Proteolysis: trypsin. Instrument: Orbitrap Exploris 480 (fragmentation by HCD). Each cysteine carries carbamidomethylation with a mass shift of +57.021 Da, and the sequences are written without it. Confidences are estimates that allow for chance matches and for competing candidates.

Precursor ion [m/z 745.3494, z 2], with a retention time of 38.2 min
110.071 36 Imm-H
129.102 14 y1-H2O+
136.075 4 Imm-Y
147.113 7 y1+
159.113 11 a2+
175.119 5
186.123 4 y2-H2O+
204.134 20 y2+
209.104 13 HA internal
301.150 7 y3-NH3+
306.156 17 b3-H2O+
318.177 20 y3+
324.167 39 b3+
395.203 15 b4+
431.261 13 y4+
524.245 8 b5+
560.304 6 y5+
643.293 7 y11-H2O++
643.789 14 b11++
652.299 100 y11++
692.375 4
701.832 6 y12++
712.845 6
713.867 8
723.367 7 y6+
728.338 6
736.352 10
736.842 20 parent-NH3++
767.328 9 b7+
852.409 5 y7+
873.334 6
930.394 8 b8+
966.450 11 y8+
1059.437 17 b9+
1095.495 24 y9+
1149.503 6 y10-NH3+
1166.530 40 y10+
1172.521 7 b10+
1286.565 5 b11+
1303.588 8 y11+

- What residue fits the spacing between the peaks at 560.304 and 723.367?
  The gap comes to 163.063. The residue that fits is tyrosine (Y), residue mass 163.063.

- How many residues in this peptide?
  The peptide is 13 residues long.

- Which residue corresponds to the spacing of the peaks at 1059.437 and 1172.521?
  A gap of 113.084 fits leucine or isoleucine (L/I), residue mass 113.084.

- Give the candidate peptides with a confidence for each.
  #1 SVHAENEYELNGK (confidence 0.99)

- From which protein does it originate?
  Regulatory protein RecX (BILFYP9_04342, A0A6N2X768, Bacteroides intestinalis), residues 118 to 130; the same sequence is also encoded elsewhere (other genes: 2).

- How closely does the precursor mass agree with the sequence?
  The error is -0.2 ppm, given a calculated m/z of 745.3495.